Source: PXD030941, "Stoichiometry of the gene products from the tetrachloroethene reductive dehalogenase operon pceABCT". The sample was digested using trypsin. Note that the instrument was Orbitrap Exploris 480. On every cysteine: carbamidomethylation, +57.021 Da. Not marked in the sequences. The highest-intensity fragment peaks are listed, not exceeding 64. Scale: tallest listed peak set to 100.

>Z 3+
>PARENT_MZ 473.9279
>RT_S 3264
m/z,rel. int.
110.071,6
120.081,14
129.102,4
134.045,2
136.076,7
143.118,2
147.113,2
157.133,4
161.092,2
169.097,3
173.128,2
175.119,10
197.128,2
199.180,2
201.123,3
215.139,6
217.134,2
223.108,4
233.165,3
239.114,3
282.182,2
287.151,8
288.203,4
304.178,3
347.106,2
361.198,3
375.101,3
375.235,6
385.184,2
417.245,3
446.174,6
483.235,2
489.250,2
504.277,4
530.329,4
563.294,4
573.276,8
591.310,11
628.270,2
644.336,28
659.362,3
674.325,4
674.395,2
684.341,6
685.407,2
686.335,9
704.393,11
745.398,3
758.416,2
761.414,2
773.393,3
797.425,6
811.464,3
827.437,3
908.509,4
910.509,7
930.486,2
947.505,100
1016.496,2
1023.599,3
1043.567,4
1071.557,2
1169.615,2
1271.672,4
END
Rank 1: NNPAILISGHDLR
Confidence: 90%
Share of listed intensity explained: 11% | Backbone bonds with an ion: 6 of 12 | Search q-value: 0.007 | Order taken from the database: N1-A4, S8-D11
Fragment matches: 110.071 -> imm(H); 175.119 -> y1; 288.203 -> y2; 684.341 -> y6; 797.425 -> y7; 910.509 -> y8; 1023.599 -> y9